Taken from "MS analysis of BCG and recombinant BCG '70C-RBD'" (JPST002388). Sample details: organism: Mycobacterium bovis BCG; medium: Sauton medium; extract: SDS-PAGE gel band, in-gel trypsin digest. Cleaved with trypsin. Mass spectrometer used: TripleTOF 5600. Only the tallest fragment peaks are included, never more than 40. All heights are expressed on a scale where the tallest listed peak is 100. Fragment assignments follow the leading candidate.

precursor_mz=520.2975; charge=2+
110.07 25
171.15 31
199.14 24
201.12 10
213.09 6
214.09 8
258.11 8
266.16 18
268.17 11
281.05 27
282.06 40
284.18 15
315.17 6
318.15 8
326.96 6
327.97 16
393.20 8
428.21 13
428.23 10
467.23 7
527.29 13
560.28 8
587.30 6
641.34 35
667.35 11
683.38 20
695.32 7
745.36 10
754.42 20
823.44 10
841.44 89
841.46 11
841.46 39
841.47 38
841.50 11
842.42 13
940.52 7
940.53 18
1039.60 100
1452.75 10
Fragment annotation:
110.07: Imm-H
171.15: a_2
199.14: b_2
268.17: b_3-H2O
315.17: internal SIN
428.23: y_4
527.29: y_5
641.34: y_6
754.42: y_7
823.44: y_8-H2O
841.46: y_8
940.52: y_9
1039.60: prec
Leading candidate: VVSINVSGHK (confidence 0.99)
Calculated mass: 1038.5822 Da
Error: -1.7 ppm
Bonds covered: 6 of 9
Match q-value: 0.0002
Observed mass: 1038.580 Da
Residues the ladder does not order: S7-K10